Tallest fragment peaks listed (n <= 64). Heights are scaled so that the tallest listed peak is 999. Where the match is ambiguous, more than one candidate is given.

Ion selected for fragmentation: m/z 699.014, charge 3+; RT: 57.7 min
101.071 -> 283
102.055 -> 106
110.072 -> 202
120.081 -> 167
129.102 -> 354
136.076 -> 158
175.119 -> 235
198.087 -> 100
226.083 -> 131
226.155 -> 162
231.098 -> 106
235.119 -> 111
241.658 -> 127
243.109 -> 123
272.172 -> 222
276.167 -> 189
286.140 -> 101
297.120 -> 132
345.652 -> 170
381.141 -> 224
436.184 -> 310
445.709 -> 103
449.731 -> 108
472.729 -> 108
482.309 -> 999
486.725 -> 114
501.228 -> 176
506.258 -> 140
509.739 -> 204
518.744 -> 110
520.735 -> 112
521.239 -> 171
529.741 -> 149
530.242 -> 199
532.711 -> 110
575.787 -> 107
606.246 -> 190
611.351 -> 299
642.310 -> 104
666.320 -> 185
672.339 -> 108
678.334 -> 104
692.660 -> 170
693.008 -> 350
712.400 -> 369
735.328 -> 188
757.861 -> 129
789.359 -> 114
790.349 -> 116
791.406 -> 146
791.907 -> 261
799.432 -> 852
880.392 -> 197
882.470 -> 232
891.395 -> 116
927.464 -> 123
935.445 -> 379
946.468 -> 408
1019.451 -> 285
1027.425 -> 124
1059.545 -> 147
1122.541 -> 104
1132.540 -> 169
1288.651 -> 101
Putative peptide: QNAEQHVTQLM(+15.99)STEPLPR 99%
Modifications: oxidation on M11 | Elemental formula: C87H143N27O31S | Intensity explained: 54% | Organism: Homo sapiens | Residues the ladder does not order: Q1-N2, A3-V7, T8-Q9, P15-L16
Peak assignments:
  482.309 y4
  799.432 y7
  946.468 y8
  712.400 y6
  693.008 precursor-H2O^3
  611.351 y5
  1019.451 b9-NH3
  101.071 a1
  175.119 y1
  882.470 y8-CH4SO
  272.172 y2
  509.739 b9-H2O^2
  110.072 immonium H
  345.652 b6-H2O^2
  1132.540 b10-NH3
  1059.545 y9
  297.120 b3-NH3
  226.083 b2-NH3
  241.658 y4^2
  243.109 b2
  790.349 b7-NH3
  891.395 b8-NH3
  789.359 b7-H2O
  518.744 b9^2
  231.098 internal-TE
  102.055 immonium E
  445.709 b8-H2O^2
  1288.651 y11

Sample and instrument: The specimen is from Homo sapiens. Experimental condition: strain: K562; material: nuclear fraction; extract: total protein; method: nanoLC-MS/MS Q Exactive Plus, data-dependent. The protease used was trypsin. Fragmented by HCD.